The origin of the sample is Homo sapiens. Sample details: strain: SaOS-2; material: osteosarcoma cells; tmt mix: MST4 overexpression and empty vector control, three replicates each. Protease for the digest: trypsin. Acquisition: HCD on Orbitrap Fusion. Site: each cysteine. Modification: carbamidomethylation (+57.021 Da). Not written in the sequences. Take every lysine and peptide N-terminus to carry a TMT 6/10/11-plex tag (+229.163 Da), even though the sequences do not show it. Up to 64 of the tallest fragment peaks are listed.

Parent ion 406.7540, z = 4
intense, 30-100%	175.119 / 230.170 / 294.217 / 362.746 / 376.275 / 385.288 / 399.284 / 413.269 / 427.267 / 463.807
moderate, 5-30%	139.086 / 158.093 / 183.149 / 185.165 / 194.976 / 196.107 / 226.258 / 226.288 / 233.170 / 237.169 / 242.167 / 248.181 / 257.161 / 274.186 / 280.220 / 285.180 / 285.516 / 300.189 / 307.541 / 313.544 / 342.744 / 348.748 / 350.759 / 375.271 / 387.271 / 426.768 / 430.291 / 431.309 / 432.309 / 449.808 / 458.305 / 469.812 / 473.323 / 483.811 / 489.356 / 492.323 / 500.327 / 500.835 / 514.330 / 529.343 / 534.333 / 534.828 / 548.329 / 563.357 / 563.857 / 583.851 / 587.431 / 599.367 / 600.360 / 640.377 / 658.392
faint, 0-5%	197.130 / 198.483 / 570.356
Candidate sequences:
- KHEIEAAIVR (99%)
Modifications: only the fixed ones
Molecular formula: C67[13C]8H128N18[15N]2O19
Theoretical neutral mass: 1622.9874 Da
Precursor error: -0.3 ppm
Share of listed intensity explained: 45%
Organism: Homo sapiens
Stretches of unproven order: none
Marked peaks: y1-NH3 at 158.09, y1 at 175.12, intact tag at 230.17, b2³⁺ at 242.17, y2-NH3 at 257.16, y2 at 274.19, b3³⁺ at 285.18, b1²⁺ at 294.22, b2²⁺ at 362.75, y3 at 387.27, b3²⁺ at 427.27, y4 at 458.31, b4²⁺ at 483.81, y5 at 529.34, b5²⁺ at 548.33, b6²⁺ at 583.85, b1 at 587.43, y6-H2O at 640.38, y6 at 658.39